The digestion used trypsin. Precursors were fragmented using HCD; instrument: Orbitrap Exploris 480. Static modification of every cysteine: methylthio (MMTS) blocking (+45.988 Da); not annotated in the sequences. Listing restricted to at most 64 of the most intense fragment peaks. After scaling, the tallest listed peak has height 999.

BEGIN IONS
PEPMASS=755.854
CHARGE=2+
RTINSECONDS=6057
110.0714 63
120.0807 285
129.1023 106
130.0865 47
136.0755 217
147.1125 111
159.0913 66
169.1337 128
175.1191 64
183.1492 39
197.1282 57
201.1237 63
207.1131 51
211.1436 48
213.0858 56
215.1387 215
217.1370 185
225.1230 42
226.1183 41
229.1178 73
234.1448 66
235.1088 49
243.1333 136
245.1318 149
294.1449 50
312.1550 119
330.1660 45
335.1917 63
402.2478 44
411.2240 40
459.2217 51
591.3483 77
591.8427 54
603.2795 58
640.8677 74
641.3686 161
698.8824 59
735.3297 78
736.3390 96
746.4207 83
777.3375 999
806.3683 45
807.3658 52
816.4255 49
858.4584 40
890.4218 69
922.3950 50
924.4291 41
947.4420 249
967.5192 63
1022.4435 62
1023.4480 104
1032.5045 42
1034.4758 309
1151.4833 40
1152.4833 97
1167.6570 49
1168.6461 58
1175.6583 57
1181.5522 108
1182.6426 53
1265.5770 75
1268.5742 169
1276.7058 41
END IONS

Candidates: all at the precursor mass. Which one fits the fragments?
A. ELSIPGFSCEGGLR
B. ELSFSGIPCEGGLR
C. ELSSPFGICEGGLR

B
b and y ions matched: 6 for A, 10 for B and 6 for C.

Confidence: 99%
Annotation: 777.3375: y7, 1034.4758: y10, 120.0807: immonium F, 947.4420: y9, 215.1387: a2, 1268.5742: y12, 243.1333: b2, 312.1550: b3-H2O, 1181.5522: y11, 890.4218: y8, 175.1191: y1, 201.1237: int LS, 603.2795: b6-H2O, 459.2217: b4-H2O, 207.1131: int SF-CO, 235.1088: int SF, 211.1436: int IP, 330.1660: b3, 402.2478: y4, 225.1230: b2-H2O, 183.1492: int IP-CO